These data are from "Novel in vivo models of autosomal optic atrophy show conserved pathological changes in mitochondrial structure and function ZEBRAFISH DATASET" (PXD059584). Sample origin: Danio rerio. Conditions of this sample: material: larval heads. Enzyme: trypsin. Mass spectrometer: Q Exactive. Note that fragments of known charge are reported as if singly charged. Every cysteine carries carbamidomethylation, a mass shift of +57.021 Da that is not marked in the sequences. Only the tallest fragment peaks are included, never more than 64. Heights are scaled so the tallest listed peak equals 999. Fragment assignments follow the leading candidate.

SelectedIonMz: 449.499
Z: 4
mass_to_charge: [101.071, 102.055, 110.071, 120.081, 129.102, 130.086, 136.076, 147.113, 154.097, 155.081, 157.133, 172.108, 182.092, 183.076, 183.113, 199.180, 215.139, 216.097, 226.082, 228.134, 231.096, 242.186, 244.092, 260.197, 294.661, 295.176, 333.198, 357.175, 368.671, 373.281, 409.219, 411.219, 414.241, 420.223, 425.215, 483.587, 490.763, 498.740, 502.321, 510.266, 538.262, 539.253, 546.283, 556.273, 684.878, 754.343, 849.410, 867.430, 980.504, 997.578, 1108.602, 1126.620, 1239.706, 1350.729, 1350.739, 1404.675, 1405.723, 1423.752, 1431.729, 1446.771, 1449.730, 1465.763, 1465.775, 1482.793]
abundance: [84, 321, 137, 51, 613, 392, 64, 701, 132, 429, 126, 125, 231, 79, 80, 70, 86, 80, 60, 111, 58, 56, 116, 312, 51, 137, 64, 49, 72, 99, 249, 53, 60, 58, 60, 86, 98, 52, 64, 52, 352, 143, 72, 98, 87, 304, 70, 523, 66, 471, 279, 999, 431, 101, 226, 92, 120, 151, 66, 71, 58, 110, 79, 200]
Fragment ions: a1 101.071 | immonium E 102.055 | immonium H 110.071 | y1-H2O 129.102 | y1-NH3 130.086 | y1 147.113 | a2 172.108 | b2-H2O 182.092 | b2-NH3 183.076 | internal NE-CO 216.097 | internal NE-H2O 226.082 | internal LN 228.134 | internal ET 231.096 | y2-H2O 242.186 | internal NE 244.092 | y2 260.197 | b3-H2O 295.176 | y8^3 333.198 | internal LNE 357.175 | y3 373.281 | b4-H2O 409.219 | y4 502.321 | b5-H2O 538.262 | b5 556.273 | y11^2 684.878 | y8 997.578 | y9-H2O 1108.602 | y9 1126.620 | y10 1239.706 | y11-H2O 1350.739 | b12-H2O 1404.675 | y12-NH3 1465.763 | y12 1482.793
Sequences that fit:
- QALNEIETRHTEIIK: very high, 99%
PTMs: none; Bonds covered: 9 of 14; Measured neutral mass: 1793.967 Da; Residues whose order the peaks leave open: Q1-L3, T8-T11